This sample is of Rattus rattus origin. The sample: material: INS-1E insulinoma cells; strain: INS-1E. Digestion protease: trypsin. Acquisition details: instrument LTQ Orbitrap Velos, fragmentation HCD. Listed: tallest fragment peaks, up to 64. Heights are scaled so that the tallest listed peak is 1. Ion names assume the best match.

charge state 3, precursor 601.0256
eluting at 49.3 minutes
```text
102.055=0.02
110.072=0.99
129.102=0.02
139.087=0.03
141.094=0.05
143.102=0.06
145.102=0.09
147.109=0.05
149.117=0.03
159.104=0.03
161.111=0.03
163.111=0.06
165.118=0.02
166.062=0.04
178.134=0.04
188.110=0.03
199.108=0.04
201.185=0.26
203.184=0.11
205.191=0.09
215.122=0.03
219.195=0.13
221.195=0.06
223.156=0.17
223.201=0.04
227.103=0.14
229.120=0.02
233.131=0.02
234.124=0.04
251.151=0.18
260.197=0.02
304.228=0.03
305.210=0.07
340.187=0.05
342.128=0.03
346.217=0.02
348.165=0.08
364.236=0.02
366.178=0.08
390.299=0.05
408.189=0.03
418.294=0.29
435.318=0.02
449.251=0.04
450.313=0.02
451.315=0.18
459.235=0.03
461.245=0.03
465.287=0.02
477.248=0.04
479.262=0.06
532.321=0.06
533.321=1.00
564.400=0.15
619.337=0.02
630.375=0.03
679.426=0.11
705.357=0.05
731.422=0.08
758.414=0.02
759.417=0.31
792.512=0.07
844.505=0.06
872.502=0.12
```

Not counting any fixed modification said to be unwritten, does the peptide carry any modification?
Yes - an iTRAQ 8-plex tag on the N-terminus and an iTRAQ 8-plex tag on K10.

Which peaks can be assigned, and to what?
102.055 Imm-E | 110.072 Imm-H | 199.108 internal PE-CO | 223.156 internal LH-CO | 227.103 internal PE | 229.120 internal LD | 251.151 internal LH | 305.210 intact tag | 340.187 internal PEL | 342.128 internal DPE | 364.236 internal LHL | 366.178 internal HLD | 390.299 a1 | 418.294 b1 | 451.315 y1 | 465.287 y5^2 | 477.248 internal PELH | 479.262 internal LHLD | 533.321 b2 | 564.400 y2 | 619.337 b8^2 | 630.375 b3 | 679.426 y3 | 705.357 internal PELHLD | 731.422 a4 | 759.417 b4 | 792.512 y4 | 844.505 a5 | 872.502 b5

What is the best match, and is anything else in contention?
(itraq8)-LDPELHLDIK(itraq8)
ID confidence: almost certain, 99%
Other possibilities: nothing close

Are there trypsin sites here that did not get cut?
Count: 0.